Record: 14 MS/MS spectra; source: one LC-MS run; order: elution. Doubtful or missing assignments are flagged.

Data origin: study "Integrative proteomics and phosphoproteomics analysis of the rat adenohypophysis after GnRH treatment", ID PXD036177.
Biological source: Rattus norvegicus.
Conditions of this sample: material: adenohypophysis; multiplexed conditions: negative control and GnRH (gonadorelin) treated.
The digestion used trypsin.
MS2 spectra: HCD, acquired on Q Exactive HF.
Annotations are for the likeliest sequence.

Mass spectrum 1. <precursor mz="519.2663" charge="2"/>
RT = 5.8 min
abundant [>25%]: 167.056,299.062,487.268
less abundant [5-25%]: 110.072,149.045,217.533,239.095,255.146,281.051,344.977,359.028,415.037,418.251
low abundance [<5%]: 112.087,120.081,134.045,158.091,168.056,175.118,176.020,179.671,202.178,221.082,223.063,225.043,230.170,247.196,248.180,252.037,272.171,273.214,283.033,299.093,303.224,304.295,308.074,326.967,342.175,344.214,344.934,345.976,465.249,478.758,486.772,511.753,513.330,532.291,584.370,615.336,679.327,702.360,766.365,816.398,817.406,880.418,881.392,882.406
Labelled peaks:
y1 +R 175.118
y2 +P 272.171
b1 +[TMT6plex]-N 344.214
b3 +TS 532.291
b4 +M[Oxidation] 679.327
b5 +S 766.365
y1-NH3 158.091
y2-NH3 255.146
y3-NH3 342.175
b5-CH4SO 702.360
precursor-CH4SO++ 487.268
R-NH3 immonium 112.087
cleaved tag 230.170
Top candidate: [TMT6plex]-NTSM[Oxidation]SPR
ID confidence: 0.80
Alternatives: anything else (confidence 0.20)
Precursor neutral mass: 1036.518 Da

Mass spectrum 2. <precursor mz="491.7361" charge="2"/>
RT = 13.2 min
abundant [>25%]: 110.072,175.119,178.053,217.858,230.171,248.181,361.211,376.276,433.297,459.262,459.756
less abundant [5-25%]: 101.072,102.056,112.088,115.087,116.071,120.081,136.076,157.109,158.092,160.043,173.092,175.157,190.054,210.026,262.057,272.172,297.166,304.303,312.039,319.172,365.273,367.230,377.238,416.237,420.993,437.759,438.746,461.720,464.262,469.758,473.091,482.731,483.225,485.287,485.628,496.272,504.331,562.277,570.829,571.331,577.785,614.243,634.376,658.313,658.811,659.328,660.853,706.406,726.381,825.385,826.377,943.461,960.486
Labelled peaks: -
Top candidate: unknown
Precursor neutral mass: 981.458 Da

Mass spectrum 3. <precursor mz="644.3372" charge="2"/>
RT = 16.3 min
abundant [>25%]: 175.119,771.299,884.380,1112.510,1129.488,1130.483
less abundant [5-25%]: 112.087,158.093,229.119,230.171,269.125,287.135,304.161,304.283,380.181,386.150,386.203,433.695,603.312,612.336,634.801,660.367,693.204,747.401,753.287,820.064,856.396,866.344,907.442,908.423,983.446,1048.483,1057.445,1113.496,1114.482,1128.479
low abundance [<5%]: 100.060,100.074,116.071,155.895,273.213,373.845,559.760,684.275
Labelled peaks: -
Top candidate: no confident match
Precursor neutral mass: 1286.660 Da

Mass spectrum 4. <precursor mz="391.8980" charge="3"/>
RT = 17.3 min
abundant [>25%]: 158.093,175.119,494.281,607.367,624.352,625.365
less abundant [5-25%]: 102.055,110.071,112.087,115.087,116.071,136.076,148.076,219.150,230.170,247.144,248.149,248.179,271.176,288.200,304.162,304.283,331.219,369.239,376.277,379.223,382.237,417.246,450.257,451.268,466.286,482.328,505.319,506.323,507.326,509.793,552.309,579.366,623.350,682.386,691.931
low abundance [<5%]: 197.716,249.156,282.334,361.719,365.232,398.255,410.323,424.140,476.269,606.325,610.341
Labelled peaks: -
Top candidate: no reliable match
Precursor neutral mass: 1172.672 Da

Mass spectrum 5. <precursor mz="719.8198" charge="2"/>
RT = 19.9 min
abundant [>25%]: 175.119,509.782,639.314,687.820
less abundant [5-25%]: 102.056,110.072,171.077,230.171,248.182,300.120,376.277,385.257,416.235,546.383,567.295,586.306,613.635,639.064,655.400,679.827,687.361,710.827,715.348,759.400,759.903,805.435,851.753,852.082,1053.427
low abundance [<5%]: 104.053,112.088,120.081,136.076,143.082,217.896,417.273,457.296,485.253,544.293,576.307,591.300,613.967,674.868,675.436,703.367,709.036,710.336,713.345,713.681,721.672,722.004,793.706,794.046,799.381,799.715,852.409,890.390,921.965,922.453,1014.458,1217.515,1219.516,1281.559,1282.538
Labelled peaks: -
Top candidate: unidentified
Precursor neutral mass: 1437.625 Da

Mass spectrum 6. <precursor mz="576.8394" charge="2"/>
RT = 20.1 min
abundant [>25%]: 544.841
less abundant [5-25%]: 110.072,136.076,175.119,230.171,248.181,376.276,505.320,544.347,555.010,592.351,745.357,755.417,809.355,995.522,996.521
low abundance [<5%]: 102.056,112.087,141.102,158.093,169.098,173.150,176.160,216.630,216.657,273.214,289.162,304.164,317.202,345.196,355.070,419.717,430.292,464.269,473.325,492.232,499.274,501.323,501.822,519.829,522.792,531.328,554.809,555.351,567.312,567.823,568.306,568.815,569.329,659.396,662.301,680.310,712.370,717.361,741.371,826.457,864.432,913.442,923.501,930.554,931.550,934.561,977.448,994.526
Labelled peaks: -
Top candidate: no peptide assigned
Precursor neutral mass: 1151.664 Da

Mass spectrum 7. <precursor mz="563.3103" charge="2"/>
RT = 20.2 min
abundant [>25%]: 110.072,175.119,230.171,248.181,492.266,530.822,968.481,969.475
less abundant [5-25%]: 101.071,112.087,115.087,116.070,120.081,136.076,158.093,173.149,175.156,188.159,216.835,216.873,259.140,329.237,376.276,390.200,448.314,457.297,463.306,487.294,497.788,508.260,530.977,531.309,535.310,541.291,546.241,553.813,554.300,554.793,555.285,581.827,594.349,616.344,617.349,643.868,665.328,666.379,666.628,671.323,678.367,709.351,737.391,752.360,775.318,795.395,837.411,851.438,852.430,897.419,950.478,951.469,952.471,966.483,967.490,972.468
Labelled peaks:
y1 +R 175.119
y7 795.395
b4 678.367
y1-NH3 158.093
precursor-H2O++ 554.300
precursor-NH3++ 554.793
R-NH3 immonium 112.087
F immonium 120.081
cleaved tag 230.171
Top candidate: [TMT6plex]-TEAFTTAR
ID confidence: 0.50
Alternatives: anything else (confidence 0.50)
Precursor neutral mass: 1124.606 Da

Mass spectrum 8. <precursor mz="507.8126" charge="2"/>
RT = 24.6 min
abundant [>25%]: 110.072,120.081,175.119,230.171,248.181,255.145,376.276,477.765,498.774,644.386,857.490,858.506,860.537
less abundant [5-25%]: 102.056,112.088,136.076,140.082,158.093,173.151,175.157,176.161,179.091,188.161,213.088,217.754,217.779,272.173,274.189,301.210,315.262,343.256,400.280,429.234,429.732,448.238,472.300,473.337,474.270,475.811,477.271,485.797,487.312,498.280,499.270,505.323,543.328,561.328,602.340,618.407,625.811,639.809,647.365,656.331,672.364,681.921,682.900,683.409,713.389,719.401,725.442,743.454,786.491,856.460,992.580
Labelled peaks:
y1 +R 175.119
y2 +P 272.173
y6 672.364
b1 +[TMT6plex]-I 343.256
b2 +E 472.300
b4 +AT 644.386
b5 +V 743.454
y1-NH3 158.093
y2-NH3 255.145
b5-H2O 725.442
a1 315.262
E immonium 102.056
R-NH3 immonium 112.088
cleaved tag 230.171
Top candidate: [TMT6plex]-IEATVPR
ID confidence: 0.85
Alternatives: anything else (confidence 0.15)
Precursor neutral mass: 1013.611 Da

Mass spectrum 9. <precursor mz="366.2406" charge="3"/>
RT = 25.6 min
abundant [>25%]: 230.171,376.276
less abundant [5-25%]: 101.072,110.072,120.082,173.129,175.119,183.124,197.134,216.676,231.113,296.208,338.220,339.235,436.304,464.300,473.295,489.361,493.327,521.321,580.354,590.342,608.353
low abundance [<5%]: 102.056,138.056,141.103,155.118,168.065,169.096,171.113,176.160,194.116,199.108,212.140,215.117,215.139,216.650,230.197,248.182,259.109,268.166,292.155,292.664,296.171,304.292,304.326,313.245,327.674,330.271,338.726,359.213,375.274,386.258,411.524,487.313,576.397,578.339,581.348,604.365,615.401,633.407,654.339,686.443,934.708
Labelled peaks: -
Top candidate: unassigned
Precursor neutral mass: 1095.700 Da

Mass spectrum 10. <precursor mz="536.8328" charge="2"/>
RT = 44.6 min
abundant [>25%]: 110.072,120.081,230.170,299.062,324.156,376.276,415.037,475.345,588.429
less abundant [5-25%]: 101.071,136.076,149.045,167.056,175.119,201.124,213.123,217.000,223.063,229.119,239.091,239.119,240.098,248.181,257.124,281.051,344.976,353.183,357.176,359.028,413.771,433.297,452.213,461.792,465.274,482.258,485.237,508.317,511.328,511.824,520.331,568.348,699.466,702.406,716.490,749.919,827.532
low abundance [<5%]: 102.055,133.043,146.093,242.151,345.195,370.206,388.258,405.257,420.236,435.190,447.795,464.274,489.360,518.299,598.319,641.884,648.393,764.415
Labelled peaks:
y1 +K[TMT6plex] 376.276
y2 +I 489.360
y4 +VQ 716.490
b2 +[Acetyl]-VS 229.119
b3 +Q 357.176
y4-NH3 699.466
a2 201.124
Q immonium 101.071
cleaved tag 230.170
Top candidate: [Acetyl]-VSQVQIK[TMT6plex]
ID confidence: 0.20
Alternatives: [Acetyl]-VSQQVIK[TMT6plex] (confidence 0.20); anything else (confidence 0.60)
Precursor neutral mass: 1071.651 Da

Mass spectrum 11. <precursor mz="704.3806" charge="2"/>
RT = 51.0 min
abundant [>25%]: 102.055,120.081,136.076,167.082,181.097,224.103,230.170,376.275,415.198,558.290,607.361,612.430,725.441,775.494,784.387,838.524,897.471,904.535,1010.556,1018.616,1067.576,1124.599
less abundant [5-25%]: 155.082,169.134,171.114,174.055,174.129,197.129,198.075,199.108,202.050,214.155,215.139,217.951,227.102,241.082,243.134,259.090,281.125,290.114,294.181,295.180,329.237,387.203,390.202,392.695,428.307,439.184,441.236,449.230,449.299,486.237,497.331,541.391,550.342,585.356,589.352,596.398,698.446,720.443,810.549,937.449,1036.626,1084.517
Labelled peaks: -
Top candidate: unidentified
Precursor neutral mass: 1406.747 Da

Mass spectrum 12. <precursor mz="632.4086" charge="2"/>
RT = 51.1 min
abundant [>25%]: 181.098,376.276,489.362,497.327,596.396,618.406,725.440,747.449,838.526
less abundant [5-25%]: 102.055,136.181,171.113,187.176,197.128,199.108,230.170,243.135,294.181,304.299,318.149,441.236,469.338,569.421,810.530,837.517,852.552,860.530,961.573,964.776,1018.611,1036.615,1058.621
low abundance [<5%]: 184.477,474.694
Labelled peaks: -
Top candidate: not identified
Precursor neutral mass: 1262.803 Da

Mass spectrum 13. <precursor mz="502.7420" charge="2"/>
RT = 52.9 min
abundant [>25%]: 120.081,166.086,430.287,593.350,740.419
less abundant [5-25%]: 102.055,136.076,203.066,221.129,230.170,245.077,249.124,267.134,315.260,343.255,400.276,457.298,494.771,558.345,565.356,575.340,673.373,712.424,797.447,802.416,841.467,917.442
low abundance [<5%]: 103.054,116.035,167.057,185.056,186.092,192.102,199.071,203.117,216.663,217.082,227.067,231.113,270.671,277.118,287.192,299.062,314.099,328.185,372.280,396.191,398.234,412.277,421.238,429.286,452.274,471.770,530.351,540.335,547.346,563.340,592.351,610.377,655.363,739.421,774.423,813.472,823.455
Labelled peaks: -
Top candidate: no confident match
Precursor neutral mass: 1003.469 Da

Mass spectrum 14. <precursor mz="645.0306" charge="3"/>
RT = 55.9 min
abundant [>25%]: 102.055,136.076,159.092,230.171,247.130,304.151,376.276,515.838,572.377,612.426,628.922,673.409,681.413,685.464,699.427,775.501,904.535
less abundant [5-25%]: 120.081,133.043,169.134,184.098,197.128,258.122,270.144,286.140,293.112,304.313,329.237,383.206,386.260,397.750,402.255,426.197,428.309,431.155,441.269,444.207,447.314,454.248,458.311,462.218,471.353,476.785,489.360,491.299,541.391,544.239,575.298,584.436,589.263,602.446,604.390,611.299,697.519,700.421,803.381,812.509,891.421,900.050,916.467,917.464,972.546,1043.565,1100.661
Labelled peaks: -
Top candidate: no reliable match
Precursor neutral mass: 1932.070 Da